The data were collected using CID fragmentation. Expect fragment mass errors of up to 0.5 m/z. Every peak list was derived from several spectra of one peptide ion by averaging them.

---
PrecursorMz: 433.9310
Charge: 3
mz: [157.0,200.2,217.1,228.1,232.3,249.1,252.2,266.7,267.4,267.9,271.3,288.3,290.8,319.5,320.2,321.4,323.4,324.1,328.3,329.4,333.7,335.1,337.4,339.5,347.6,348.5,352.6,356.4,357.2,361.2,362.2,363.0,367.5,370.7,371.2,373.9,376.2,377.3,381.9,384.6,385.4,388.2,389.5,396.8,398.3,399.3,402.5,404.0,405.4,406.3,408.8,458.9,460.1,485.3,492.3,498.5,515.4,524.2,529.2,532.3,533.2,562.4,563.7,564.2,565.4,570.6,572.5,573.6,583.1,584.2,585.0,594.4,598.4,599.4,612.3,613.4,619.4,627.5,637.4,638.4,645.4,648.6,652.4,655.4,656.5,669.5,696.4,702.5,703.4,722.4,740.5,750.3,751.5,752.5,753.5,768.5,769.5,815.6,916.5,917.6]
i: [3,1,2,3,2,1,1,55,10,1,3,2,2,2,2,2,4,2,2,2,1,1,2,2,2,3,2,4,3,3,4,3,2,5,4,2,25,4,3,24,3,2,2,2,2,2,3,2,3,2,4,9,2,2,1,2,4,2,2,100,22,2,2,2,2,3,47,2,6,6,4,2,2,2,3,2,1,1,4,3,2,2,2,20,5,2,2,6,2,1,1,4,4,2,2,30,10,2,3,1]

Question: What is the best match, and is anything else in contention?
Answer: {"GVNITLGLPFIR": "confident"}

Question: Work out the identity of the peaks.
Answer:
y2: 288.3
y4: 532.3
y4^2+: 266.7
y6: 702.5
y7: 815.6
y8: 916.5
y8^2+: 458.9
y10^2+: 572.5
b5: 485.3
b7: 655.4
b8: 768.5
b8^2+: 384.6
b7-18: 637.4
y4 isotope: 533.2
b7 isotope: 656.5
y6 isotope: 703.4
b8 isotope: 769.5
y8 isotope: 917.6

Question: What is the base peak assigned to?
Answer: Ion: y4. m/z: 532.3. Corresponds to the last 4 residues (PFIR), charge 1+.

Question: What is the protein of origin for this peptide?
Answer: 4-hydroxythreonine-4-phosphate dehydrogenase (pdxA, P19624), residues 281 to 292.

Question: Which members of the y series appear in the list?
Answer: y2, y4, y6, y7, y8 and y10.